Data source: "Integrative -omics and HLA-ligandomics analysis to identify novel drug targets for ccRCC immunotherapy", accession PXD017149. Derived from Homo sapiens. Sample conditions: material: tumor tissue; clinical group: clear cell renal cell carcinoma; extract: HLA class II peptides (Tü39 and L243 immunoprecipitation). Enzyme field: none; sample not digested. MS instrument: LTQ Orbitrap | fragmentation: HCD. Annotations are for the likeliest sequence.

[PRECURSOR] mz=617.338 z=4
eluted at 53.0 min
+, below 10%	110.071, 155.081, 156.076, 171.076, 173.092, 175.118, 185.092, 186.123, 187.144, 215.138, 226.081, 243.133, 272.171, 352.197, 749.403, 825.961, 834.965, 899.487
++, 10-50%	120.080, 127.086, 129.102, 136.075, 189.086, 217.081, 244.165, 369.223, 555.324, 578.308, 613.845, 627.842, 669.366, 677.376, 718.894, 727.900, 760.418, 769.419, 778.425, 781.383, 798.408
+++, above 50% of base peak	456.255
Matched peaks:
ion	m/z
y1 +R	175.118
y2 +P	272.171
y3 +P	369.223
y4 +S	456.255
y5 +V	555.324
y6 +N	669.366
y7 +E	798.408
b3^2+ +KDT	173.092
b8	899.487
b11^2+ +AQG	578.308
b12^2+ +V	627.842
b13^2+ +V	677.376
b14^2+ +T	727.900
b15^2+ +T	778.425
b16^2+ +L	834.965
y3-NH3	352.197
y7-NH3	781.383
b14-H2O^2+	718.894
b15-H2O^2+	769.419
b16-H2O^2+	825.961
int TS-H2O	171.076
int SP	185.092
int TL-CO	187.144
int TS	189.086
int TL	215.138
int DT	217.081
int LE	243.133
Possible sequences:
* KDTLTSRPAQGVVTTLENVSPPR, 99%
Molecular formula: C105H180N32O36
Bonds covered: 14 of 22
Observed mass: 2465.323 Da